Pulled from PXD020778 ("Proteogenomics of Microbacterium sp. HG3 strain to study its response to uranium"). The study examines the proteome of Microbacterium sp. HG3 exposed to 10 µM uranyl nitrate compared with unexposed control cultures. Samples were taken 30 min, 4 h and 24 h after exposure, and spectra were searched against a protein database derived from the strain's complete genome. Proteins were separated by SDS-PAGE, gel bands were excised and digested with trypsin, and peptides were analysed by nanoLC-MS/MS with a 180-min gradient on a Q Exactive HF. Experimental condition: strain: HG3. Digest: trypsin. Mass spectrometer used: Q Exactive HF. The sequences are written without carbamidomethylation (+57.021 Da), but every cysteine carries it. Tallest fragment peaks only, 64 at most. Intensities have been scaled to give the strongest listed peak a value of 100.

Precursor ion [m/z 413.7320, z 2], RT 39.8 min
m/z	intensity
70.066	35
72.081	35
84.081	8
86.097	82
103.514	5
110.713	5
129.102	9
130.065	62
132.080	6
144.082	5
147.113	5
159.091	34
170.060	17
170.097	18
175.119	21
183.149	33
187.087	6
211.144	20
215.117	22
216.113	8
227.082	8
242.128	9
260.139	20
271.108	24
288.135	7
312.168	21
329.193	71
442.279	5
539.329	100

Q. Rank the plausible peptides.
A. WTPLPGR
Assignment confidence: 99%

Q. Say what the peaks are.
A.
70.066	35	immonium P
72.081	35	n/a
84.081	8	n/a
86.097	82	immonium L/I
103.514	5	n/a
110.713	5	n/a
129.102	9	n/a
130.065	62	n/a
132.080	6	n/a
144.082	5	n/a
147.113	5	n/a
159.091	34	immonium W
170.060	17	n/a
170.097	18	n/a
175.119	21	y1
183.149	33	int(PL-CO)
187.087	6	n/a
211.144	20	int(PL)
215.117	22	n/a
216.113	8	n/a
227.082	8	n/a
242.128	9	n/a
260.139	20	a2
271.108	24	n/a
288.135	7	b2
312.168	21	y3-NH3
329.193	71	y3
442.279	5	y4
539.329	100	y5

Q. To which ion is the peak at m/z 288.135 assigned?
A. The m/z 288.135 peak is b2, meaning the first 2 residues (WT), charge 1+.